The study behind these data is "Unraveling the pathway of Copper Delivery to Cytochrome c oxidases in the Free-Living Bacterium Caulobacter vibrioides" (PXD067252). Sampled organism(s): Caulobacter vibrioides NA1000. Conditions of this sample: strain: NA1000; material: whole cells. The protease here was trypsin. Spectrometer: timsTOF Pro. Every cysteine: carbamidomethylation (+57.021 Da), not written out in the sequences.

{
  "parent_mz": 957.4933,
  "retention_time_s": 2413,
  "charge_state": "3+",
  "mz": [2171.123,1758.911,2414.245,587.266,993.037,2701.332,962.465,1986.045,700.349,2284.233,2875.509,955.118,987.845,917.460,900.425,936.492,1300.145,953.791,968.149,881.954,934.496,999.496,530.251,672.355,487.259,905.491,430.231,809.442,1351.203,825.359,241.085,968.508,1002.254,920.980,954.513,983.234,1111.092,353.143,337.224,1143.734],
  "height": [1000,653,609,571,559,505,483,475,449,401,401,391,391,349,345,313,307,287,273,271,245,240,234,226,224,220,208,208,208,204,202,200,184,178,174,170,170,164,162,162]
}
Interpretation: AVTGEELDAILPLAAGGPVHM[Oxidation]HVAEQTK 60%; else another sequence or form 40%
Explained peaks: y18²⁺ = 936.49 | y19²⁺ = 993.04 | y21 = 2171.12 | b6 = 587.27 | b7 = 700.35 | b10 = 999.50 | a7 = 672.36